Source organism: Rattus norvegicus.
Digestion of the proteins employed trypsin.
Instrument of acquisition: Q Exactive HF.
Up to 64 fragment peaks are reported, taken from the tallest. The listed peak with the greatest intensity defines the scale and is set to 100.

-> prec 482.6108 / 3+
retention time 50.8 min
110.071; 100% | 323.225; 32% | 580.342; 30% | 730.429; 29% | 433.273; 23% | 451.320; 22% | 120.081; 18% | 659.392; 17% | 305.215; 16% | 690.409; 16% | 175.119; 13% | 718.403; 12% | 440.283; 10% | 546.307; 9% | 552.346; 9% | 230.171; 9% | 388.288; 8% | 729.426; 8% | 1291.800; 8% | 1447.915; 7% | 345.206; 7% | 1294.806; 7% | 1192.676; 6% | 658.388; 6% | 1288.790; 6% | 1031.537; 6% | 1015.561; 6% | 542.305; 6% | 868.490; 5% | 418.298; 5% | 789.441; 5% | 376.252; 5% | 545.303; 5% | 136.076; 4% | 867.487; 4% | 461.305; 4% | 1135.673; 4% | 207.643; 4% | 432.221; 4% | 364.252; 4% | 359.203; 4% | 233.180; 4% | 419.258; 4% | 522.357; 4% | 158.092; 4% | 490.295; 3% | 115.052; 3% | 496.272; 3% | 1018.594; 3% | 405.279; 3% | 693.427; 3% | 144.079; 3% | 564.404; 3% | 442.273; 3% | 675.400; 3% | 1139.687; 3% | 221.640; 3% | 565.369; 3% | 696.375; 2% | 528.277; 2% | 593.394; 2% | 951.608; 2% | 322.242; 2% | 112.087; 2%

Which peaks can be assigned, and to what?
175.119: y1+ +R, 432.221: y3+ +QE, 545.303: y4+ +L, 658.388: y5+ +I, 729.426: y6+ +A, 433.273: b1+ +(tmtpro)-Q, 580.342: b2+ +F, 359.203: b3++ +H, 158.092: y1-NH3+, 528.277: y4-NH3+, 405.279: a1+, 552.346: a2+, 110.071: imm H, 112.087: imm R-NH3, 120.081: imm F, 305.215: whole tag

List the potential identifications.
(tmtpro)-QFHAILQER (99%)